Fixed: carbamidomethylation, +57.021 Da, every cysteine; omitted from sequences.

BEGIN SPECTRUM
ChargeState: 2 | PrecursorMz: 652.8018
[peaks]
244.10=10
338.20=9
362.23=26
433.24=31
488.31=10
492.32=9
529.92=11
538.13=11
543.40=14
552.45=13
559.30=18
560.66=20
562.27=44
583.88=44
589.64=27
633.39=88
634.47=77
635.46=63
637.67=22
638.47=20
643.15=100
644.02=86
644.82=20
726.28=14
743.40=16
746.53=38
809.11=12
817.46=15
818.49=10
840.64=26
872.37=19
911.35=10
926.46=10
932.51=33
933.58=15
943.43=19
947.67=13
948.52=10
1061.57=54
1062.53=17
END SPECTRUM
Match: NEEDALAEASQK (99%)
Mods: none | Calculated mass: 1303.5892 Da | Precursor mass error: -0.1 ppm | Intensity explained: 43% | Backbone bonds with an ion: 8 of 11 | Residues whose order the peaks leave open: N1-E2, S10-K12
Fragment matches: 362.23 [y3] | 433.24 [y4] | 562.27 [y5] | 633.39 [y6] | 746.53 [y7] | 817.46 [y8] | 932.51 [y9] | 1061.57 [y10] | 244.10 [b2] | 488.31 [b4] | 559.30 [b5] | 743.40 [b7] | 872.37 [b8] | 943.43 [b9] | 726.28 [b7-17] | 926.46 [b9-17] | 933.58 [y9 isotope] | 1062.53 [y10 isotope]

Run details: Species of origin: Populus tremula x Populus alba. The sample: strain: INRA 717-1B4; material: leaf; extract: chitin bead affinity pull-down, SDS-PAGE gel slice in-gel tryptic digest. Digest: trypsin. Acquisition was done on LTQ Orbitrap Velos. MS2 resolution: low (0.5 m/z tolerance).